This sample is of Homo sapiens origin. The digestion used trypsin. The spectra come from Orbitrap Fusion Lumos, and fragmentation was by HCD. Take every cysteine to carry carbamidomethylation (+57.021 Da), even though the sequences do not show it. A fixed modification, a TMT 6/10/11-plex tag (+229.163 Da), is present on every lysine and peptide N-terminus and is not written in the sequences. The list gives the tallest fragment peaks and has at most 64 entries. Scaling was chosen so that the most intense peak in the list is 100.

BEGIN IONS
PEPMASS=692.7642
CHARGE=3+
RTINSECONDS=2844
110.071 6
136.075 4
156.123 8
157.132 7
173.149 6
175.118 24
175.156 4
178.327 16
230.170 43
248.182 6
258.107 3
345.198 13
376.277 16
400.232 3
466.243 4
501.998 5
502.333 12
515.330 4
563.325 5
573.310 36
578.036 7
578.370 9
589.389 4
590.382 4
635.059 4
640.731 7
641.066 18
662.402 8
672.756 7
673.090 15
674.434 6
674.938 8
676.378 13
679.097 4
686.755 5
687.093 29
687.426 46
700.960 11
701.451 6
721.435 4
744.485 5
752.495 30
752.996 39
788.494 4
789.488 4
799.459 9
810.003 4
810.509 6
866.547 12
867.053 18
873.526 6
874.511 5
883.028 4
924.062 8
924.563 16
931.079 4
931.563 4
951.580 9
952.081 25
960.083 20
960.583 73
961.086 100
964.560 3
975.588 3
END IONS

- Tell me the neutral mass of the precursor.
  Subtract 1.00728 from the m/z and multiply the result by 3: 2075.271 Da.

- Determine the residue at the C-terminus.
  Arginine (R).

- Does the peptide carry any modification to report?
  No modifications to list.

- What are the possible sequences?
  DLDLKKPIYQR (prob. 99%)

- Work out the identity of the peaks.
  136.08 = immonium Y | 175.12 = y1 | 230.17 = cleaved tag | 345.20 = b1 | 466.24 = y3 | 502.00 = y8(3+) | 573.31 = b3 | 578.04 = y10(3+) | 578.37 = y10(3+) 13C | 676.38 = y5 | 686.76 = p-H2O(3+) | 687.09 = p-NH3(3+) | 687.43 = p-NH3(3+) 13C | 700.96 = b6(2+) | 752.50 = y8(2+) | 753.00 = y8(2+) 13C | 810.00 = y9(2+) | 810.51 = y9(2+) 13C | 866.55 = y10(2+) | 867.05 = y10(2+) 13C | 951.58 = b10(2+)